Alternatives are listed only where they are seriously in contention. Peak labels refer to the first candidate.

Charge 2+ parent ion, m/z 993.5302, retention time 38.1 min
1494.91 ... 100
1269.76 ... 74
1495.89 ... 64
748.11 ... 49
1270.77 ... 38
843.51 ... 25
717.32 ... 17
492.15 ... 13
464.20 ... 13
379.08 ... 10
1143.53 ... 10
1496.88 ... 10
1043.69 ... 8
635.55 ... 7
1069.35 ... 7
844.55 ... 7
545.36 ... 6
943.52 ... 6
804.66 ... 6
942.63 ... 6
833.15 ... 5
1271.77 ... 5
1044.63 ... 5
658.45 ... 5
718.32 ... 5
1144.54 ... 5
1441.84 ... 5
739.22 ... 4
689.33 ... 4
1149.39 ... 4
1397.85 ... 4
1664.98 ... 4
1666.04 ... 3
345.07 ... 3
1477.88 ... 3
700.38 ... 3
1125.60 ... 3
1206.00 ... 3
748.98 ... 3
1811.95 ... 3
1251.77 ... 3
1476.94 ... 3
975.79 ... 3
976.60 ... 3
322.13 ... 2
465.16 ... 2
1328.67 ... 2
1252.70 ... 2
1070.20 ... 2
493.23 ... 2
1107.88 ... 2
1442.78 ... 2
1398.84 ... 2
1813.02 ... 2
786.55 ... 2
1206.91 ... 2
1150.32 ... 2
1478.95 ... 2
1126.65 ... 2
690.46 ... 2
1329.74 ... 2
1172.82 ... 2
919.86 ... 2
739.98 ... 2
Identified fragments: 545.36 (y5) | 658.45 (y6 +L) | 786.55 (y7 +Q) | 843.51 (y8 +G) | 942.63 (y9 +V) | 1043.69 (y10 +T) | 1269.76 (y12 +PE) | 635.55 (y12²⁺) | 1397.85 (y13 +Q) | 1494.91 (y14 +P) | 748.11 (y14²⁺) | 804.66 (y15²⁺ +L) | 1664.98 (y16 +G) | 833.15 (y16²⁺) | 322.13 (b2 +FC(pam)) | 379.08 (b3 +G) | 492.15 (b4 +L) | 717.32 (b6 +PQ) | 943.52 (b8 +PE) | 1143.53 (b10 +TV) | 1328.67 (b12 +GQ) | 1441.84 (b13 +L) | 1811.95 (b17) | 1251.77 (y12-H2O) | 1476.94 (y14-H2O) | 1477.88 (y14-NH3) | 700.38 (b6-NH3) | 1125.60 (b10-H2O) | 464.20 (a4) | 689.33 (a6) | 493.23 (b4+i) | 718.32 (b6+i) | 844.55 (y8+i) | 1144.54 (b10+i) | 1270.77 (y12+i) | 1329.74 (b12+i) | 1398.84 (y13+i) | 1442.78 (b13+i) | 1478.95 (y14-NH3+i) | 1495.89 (y14+i) | 1666.04 (y16+i) | 1813.02 (b17+i)
Suggested sequence: FC(pam)GLPQPETVGQLGTVLR
ID confidence: probable
Monoisotopic mass: 1985.0404 Da
Precursor mass error: +2.7 ppm
Intensity explained: 88%
Bonds covered: 12 of 17
Protein: Myeloperoxidase (MPO, P05164)
Residues: 605-622
Species: Homo sapiens
Stretches of unproven order: F1-C2, P7-E8, G14-L17

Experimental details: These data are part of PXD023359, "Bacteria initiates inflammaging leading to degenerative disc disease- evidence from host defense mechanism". The sample was taken from Homo sapiens. Recorded for this sample: clinical group: degenerated disc. For digestion, trypsin was used. Which instrument and fragmentation? LTQ Orbitrap Velos and CID. Fragment tolerance: 0.5 m/z.